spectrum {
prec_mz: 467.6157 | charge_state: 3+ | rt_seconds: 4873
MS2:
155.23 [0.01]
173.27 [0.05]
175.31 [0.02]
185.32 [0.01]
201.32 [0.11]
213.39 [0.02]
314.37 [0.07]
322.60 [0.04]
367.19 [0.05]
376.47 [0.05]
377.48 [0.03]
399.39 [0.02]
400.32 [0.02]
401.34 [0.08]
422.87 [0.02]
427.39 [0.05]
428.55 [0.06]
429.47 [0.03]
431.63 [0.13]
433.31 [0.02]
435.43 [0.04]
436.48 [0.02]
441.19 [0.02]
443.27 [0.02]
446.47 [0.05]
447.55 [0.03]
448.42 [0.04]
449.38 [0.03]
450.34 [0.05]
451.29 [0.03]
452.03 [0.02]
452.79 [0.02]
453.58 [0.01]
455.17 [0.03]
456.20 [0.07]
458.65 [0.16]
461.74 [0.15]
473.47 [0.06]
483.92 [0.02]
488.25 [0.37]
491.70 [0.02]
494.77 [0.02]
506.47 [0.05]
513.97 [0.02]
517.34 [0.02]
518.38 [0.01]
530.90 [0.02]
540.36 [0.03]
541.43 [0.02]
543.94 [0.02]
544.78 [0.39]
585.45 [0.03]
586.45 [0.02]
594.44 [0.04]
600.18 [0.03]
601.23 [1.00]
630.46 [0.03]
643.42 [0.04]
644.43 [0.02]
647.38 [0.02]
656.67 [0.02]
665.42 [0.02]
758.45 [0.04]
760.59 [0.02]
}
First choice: AELLLEEAK(tmt)R [near certain]
Mods: a TMT 6/10/11-plex tag on K9
Monoisotopic mass: 1399.8238 Da
Share of listed intensity explained: 58%
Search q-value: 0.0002
Order not shown by the fragments: A1-E2, E6-R10
Explained peaks: 431.63 (y5(2+)), 488.25 (y6(2+)), 544.78 (y7(2+)), 601.23 (y8(2+)), 201.32 (b2), 314.37 (b3), 427.39 (b4), 540.36 (b5), 173.27 (a2), 461.74 (parent-H2O(3+))

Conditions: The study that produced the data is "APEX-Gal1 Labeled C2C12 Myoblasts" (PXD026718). The origin of the sample is Mus musculus. The sample: strain: C2C12; material: myoblast cells; treatment: APEX-galectin-1 proximity labeling; extract: streptavidin enrichment of biotinylated proteins. Proteins were cut into peptides with trypsin. Instrument: Orbitrap Fusion; fragmentation: CID. Fragments were measured at unit resolution, so match them within 0.5 m/z.